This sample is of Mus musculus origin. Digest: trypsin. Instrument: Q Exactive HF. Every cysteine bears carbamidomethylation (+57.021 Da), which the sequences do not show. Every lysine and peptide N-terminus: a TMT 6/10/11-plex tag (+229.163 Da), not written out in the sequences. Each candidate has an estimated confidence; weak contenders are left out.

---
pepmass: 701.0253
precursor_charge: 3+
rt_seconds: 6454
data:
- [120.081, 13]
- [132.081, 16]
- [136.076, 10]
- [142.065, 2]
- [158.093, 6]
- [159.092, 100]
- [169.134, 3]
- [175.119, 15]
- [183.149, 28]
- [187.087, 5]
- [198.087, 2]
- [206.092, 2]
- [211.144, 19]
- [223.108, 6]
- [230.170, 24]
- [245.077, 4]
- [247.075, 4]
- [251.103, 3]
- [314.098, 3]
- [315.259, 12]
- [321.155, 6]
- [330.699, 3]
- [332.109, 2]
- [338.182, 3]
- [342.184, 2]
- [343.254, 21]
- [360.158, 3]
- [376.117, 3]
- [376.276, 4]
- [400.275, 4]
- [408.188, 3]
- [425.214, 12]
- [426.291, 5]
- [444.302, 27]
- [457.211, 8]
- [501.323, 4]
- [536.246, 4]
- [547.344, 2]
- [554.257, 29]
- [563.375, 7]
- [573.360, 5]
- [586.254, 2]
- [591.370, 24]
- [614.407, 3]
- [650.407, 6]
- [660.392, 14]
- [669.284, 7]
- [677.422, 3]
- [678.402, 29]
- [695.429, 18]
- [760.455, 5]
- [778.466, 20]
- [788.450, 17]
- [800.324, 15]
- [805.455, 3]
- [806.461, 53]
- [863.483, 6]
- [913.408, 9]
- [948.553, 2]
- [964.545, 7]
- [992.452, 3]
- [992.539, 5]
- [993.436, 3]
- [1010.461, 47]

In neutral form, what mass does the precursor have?
2100.054 Da = 3 × (m/z − 1.00728).

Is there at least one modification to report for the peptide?
No, nothing to report.

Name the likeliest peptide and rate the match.
ITFSQWVPLMDESYR (prob. 99%)

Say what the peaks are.
120.081 (imm. F), 136.076 (imm. Y), 158.093 (y1-NH3), 159.092 (imm. W), 175.119 (y1), 183.149 (internal-PL-CO), 211.144 (internal-PL), 223.108 (internal-SY-CO), 230.170 (cleaved tag), 245.077 (internal-DE), 247.075 (internal-MD), 251.103 (internal-SY), 314.098 (internal-DES-H2O), 315.259 (a1), 321.155 (y2-NH3), 332.109 (internal-DES), 338.182 (y2), 342.184 (internal-PLM), 343.254 (b1), 360.158 (internal-LMD), 376.117 (internal-MDE), 408.188 (y3-NH3), 425.214 (y3), 426.291 (b2-H2O), 444.302 (b2), 457.211 (y7^2), 536.246 (y4-H2O), 554.257 (y4), 563.375 (a3), 573.360 (b3-H2O), 586.254 (internal-PLMDE), 591.370 (b3), 650.407 (a4), 660.392 (b4-H2O), 669.284 (y5), 678.402 (b4), 778.466 (a5), 788.450 (b5-H2O), 800.324 (y6), 806.461 (b5), 913.408 (y7), 964.545 (a6), 992.452 (y8-H2O), 992.539 (b6), 993.436 (y8-NH3), 1010.461 (y8)

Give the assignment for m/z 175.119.
The ion y1 accounts for m/z 175.119: the last residue (R), charge 1+.

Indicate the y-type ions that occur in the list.
y1, y2, y3, y4, y5, y6, y7 and y8.

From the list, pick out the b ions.
b1, b2, b3, b4, b5 and b6.